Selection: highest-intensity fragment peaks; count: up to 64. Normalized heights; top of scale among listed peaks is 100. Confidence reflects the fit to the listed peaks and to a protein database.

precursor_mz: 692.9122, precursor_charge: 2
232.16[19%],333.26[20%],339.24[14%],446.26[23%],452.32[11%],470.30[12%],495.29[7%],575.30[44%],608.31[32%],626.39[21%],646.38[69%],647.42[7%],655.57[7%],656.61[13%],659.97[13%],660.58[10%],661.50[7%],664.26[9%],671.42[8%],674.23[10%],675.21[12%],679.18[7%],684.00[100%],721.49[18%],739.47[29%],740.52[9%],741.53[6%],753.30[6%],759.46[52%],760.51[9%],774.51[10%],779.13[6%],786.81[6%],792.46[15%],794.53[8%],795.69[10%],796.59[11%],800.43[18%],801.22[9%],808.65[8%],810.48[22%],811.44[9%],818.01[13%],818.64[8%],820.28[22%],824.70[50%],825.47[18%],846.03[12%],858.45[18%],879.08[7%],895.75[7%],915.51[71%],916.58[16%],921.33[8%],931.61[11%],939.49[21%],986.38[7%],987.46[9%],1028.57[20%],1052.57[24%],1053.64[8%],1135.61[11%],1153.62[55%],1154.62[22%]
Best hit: GISVLGVLAELTGR, probability 99%
Mods: none; Molecular formula: C61H109N17O19; Calculated mass: 1383.8086 Da; Explained intensity: 69%; From protein: Pyruvate dehydrogenase E1 component subunit alpha (A0A8W8JG17); Location: 127-140; Species: Magallana gigas; Measured neutral mass: 1383.810 Da
Annotation:
232.16: y2
333.26: y3
339.24: b4-H2O
446.26: y4
452.32: b5-H2O
470.30: b5
575.30: y5
608.31: y12++ or b7-H2O
626.39: b7
646.38: y6
647.42: y6 iso1
655.57: y13-H2O++
684.00: prec-H2O++
721.49: b8-H2O
739.47: b8
740.52: b8 iso1
759.46: y7
760.51: y7 iso1
792.46: b9-H2O
810.48: b9
811.44: b9 iso1
858.45: y8
915.51: y9
916.58: y9 iso1
939.49: b10
1028.57: y10
1052.57: b11
1053.64: b11 iso1
1135.61: b12-H2O
1153.62: b12
1154.62: b12 iso1

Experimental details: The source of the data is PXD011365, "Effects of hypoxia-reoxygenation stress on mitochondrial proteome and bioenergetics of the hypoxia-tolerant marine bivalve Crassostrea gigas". Species: Magallana gigas. Experimental condition: material: gill mitochondria; extract: phosphoprotein-enriched mitochondrial proteins. Protein digestion was performed with trypsin. Fragments were measured at unit resolution, so match them within 0.5 m/z.